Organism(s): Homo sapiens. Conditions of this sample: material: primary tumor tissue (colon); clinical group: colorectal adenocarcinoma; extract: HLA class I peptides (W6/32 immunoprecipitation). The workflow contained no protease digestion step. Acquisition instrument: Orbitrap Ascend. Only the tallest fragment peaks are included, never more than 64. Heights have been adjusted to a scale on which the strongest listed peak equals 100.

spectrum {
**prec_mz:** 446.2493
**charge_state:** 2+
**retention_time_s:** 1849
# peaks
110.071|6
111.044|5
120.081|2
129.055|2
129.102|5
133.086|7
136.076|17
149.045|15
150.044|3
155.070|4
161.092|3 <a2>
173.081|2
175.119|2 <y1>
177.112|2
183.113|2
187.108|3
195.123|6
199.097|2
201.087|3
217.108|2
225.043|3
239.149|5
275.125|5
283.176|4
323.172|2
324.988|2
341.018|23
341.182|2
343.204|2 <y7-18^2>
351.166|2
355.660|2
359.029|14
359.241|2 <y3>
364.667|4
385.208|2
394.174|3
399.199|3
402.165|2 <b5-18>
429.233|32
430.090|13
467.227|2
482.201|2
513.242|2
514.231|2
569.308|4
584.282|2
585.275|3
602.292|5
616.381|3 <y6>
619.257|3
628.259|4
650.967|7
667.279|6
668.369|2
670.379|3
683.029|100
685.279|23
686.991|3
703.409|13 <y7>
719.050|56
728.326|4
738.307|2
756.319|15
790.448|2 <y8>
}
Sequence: TSSGSIAIR [very likely]
Modifications: none; Elemental formula: C36H66N12O14; Calculated mass: 890.4821 Da; Intensity explained: 6%; Bond coverage: 5 of 8; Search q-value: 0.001; From protein: SH3 domain-binding glutamic acid-rich protein (SH3BGR, P55822); Organism: Homo sapiens; Stretches of unproven order: G4-I6, A7-I8